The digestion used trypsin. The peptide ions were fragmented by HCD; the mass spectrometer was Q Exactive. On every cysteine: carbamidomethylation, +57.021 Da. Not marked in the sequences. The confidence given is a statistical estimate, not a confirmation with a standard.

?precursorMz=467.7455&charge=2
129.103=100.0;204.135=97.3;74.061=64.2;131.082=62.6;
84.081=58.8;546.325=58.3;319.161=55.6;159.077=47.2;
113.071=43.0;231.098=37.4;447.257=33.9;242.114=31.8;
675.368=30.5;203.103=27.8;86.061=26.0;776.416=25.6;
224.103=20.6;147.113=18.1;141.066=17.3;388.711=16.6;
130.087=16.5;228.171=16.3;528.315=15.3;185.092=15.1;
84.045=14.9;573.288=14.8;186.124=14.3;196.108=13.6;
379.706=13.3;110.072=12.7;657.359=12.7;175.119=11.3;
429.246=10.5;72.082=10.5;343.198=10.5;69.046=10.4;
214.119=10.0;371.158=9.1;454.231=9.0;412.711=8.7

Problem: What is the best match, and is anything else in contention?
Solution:
  GTTEVKDGK	99%

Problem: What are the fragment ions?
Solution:
mz,ion
72.082,imm(V)
74.061,imm(T)
84.045,imm(E-H2O)
84.081,imm(K-NH3)
129.103,y1-H2O
130.087,y1-NH3
131.082,a2
141.066,b2-H2O
147.113,y1
159.077,b2
185.092,int. TT-H2O
186.124,y2-H2O
203.103,int. TT
204.135,y2
228.171,int. VK
231.098,int. TE
242.114,b3-H2O
319.161,y3
343.198,int. VKD
371.158,b4-H2O
379.706,y7-H2O++
388.711,y7++
429.246,y4-H2O
447.257,y4
528.315,y5-H2O
546.325,y5
657.359,y6-H2O
675.368,y6
776.416,y7

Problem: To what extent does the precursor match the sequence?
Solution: The theoretical m/z is 467.7456, which gives an error of -0.3 ppm.

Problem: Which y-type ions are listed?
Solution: y1, y2, y3, y4, y5, y6 and y7.